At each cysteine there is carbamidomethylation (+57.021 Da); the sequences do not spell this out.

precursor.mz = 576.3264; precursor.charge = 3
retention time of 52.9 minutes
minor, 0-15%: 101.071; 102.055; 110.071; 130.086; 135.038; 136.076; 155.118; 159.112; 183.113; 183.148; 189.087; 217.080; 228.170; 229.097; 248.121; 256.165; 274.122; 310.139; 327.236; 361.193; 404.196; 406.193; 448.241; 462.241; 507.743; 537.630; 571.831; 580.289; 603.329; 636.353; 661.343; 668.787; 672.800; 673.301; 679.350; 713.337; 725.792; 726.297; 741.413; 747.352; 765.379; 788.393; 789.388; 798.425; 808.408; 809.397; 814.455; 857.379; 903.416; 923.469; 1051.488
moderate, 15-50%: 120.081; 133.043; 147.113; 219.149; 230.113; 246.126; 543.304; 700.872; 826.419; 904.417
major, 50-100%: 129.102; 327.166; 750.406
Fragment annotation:
102.055 imm. E
129.102 y1-H2O
130.086 y1-NH3
147.113 y1
155.118 b3-H2O²⁺
228.170 b2
256.165 AIA internal
327.236 b3
543.304 y15³⁺
571.831 y11²⁺
636.353 y12²⁺
700.872 y13²⁺
750.406 y14²⁺
814.455 y15²⁺
Potential peptides:
  VKVEESRPGAIAETLK: 0.90
Precursor error: -3.0 ppm; Intensity explained: 38%; Bonds covered: 6 of 15; Measured neutral mass: 1725.957 Da; Specificity: one end was not made by the enzyme; Stretches of unproven order: S6-L15

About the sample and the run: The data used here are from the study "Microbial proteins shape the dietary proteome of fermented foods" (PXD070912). For digestion, trypsin was used. Instrument: Orbitrap Exploris 480; fragmentation: HCD.